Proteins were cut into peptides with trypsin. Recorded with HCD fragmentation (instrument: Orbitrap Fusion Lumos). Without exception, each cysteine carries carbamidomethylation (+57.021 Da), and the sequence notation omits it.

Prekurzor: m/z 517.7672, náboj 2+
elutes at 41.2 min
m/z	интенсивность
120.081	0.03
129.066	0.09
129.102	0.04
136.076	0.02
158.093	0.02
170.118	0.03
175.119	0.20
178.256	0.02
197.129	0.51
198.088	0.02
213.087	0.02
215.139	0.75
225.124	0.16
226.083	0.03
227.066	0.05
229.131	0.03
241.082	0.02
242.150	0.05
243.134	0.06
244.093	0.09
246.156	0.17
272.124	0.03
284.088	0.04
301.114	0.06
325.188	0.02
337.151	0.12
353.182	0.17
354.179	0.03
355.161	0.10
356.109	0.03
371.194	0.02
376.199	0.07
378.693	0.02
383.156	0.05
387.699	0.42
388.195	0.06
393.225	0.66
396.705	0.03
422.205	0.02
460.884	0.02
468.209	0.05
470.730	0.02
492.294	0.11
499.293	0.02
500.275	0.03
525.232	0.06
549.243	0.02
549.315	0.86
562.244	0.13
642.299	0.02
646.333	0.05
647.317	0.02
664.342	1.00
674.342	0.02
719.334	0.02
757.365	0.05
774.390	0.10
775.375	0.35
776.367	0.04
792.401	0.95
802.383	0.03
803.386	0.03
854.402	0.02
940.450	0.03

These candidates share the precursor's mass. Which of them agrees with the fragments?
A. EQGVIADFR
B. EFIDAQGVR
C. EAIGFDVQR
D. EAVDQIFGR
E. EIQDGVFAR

Answer E: EIQDGVFAR. How many b and y ions match? 1 for A, 1 for B, 3 for C, 3 for D and 10 for E.

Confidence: 0.99
Ion assignments: 175.119: y1 | 246.156: y2 | 393.225: y3 | 492.294: y4 | 549.315: y5 | 664.342: y6 | 792.401: y7 | 396.705: y7++ | 243.134: b2 | 371.194: b3 | 158.093: y1-NH3 | 229.131: y2-NH3 | 376.199: y3-NH3 | 646.333: y6-H2O | 647.317: y6-NH3 | 774.390: y7-H2O | 775.375: y7-NH3 | 387.699: y7-H2O++ | 388.195: y7-NH3++ | 225.124: b2-H2O | 353.182: b3-H2O | 468.209: b4-H2O | 525.232: b5-H2O | 215.139: a2 | 242.150: int(IQ) | 244.093: int(QD) | 272.124: int(DGV) | 301.114: int(QDG) | 120.081: imm. F